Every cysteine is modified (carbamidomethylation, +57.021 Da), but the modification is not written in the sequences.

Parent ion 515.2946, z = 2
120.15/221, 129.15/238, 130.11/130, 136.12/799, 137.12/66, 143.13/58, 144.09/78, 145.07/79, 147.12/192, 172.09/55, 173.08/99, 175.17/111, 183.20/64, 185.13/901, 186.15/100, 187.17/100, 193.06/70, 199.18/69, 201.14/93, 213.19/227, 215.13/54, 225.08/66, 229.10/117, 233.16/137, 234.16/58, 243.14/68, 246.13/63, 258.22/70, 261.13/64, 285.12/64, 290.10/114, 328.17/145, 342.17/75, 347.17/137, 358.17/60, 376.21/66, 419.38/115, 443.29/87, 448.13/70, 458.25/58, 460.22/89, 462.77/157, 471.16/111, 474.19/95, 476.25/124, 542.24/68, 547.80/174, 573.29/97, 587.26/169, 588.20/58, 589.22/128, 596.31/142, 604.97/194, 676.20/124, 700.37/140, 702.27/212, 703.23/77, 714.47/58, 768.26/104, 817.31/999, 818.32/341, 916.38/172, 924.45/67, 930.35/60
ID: LVDLLEAEK 0.99
Chemical formula: C46H80N10O16; Calculated monoisotopic mass: 1028.5754 Da; Mass error: -0.7 ppm; Intensity explained: 43%; Precursor neutral mass: 1028.575 Da; Residues whose order the peaks leave open: A7-E8
Peak labels:
mz,ion
129.15,y1-H2O
147.12,y1
185.13,a2
213.19,b2
258.22,y2-H2O
328.17,b3
347.17,y3
458.25,y4-H2O
476.25,y4
589.22,y5
702.27,y6
703.23,y6 isotope
817.31,y7
818.32,y7 isotope
916.38,y8

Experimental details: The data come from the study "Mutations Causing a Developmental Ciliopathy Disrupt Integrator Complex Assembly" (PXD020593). Organisms in this study: Drosophila melanogaster and Homo sapiens. Sample conditions: strain: S2. Proteolytic enzyme: trypsin. MS instrument: Orbitrap Fusion. Fragment masses are of low resolution, good to about 0.5 m/z.